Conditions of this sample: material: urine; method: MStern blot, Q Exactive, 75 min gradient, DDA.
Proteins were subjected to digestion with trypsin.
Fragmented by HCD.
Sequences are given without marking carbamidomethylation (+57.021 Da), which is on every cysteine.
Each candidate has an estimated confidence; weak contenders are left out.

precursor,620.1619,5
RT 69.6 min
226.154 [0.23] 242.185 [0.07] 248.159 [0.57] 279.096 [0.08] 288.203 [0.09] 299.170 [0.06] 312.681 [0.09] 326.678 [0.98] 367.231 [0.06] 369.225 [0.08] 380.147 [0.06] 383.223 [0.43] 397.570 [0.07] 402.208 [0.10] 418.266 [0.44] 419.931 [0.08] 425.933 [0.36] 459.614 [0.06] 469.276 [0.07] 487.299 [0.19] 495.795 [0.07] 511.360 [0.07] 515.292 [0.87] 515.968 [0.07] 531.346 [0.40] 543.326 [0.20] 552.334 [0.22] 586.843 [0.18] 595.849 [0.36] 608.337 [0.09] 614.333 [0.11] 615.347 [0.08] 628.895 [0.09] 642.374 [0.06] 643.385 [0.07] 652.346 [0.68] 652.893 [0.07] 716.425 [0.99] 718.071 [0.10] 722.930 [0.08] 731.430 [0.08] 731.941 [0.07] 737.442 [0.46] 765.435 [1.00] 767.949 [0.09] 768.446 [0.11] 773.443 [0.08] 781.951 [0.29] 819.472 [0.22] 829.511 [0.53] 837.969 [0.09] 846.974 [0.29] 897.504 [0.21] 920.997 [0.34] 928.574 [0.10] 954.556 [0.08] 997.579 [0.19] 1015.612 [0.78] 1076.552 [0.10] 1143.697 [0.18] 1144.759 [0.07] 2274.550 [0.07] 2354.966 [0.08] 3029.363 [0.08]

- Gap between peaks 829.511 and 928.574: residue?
  The residue matching the gap of 99.063 is valine (V), residue mass 99.068.

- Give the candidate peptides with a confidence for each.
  {"RSASLHLPKLSITGTYDLKSVLGQLGITK": 0.99}

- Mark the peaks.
  248.159 (y2); 418.266 (y4); 531.346 (y5); 716.425 (y7); 829.511 (y8); 928.574 (y9); 1015.612 (y10); 1143.697 (y11); 628.895 (y12(2+)); 767.949 (y14(2+)); 846.974 (y16(2+)); 897.504 (y17(2+)); 402.208 (b4); 515.292 (b5); 652.346 (b6); 326.678 (b6(2+)); 765.435 (b7); 383.223 (b7(2+)); 495.795 (b9(2+)); 552.334 (b10(2+)); 595.849 (b11(2+)); 397.570 (b11(3+)); 731.430 (b14(2+)); 781.951 (b15(2+)); 920.997 (b17(2+)); 614.333 (b17(3+)); 642.374 (y6-NH3); 837.969 (y16-H2O(2+)); 543.326 (b10-H2O(2+)); 586.843 (b11-H2O(2+)); 643.385 (b12-H2O(2+)); 773.443 (b15-NH3(2+)); 487.299 (a5); 737.442 (a7); 226.154 (int. PK); 242.185 (int. KL); 279.096 (int. YD); 299.170 (int. LGQ); 768.446 (y14(2+)+i)